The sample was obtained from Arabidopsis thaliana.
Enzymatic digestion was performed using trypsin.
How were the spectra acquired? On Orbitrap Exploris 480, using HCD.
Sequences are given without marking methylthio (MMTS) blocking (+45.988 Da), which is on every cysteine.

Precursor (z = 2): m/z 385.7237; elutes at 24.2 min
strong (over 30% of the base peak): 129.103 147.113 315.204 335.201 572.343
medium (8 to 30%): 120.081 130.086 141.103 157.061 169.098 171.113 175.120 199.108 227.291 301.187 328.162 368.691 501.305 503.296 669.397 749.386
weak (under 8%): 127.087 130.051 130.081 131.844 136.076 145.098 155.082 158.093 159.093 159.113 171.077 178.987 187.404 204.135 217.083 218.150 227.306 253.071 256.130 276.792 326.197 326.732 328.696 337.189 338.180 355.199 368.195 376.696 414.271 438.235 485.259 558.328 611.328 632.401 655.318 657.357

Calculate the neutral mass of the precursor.
Taking the proton mass 1.00728 off the m/z and then multiplying by 2 gives 769.433 Da.

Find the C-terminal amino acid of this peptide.
That is lysine (K).

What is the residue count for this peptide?
Number of residues: 8.

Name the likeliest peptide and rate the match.
TPASVPAK
How sure: 99%

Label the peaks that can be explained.
147.113 [y1]; 218.150 [y2]; 315.204 [y3]; 414.271 [y4]; 501.305 [y5]; 572.343 [y6]; 669.397 [y7]; 335.201 [y7 2+]; 199.108 [b2]; 129.103 [y1-H2O]; 130.086 [y1-NH3]; 326.197 [y7-H2O 2+]; 438.235 [b5-H2O]; 171.113 [a2]; 141.103 [internal PA-CO]; 169.098 [internal PA]; 256.130 [internal PAS]; 355.199 [internal PASV]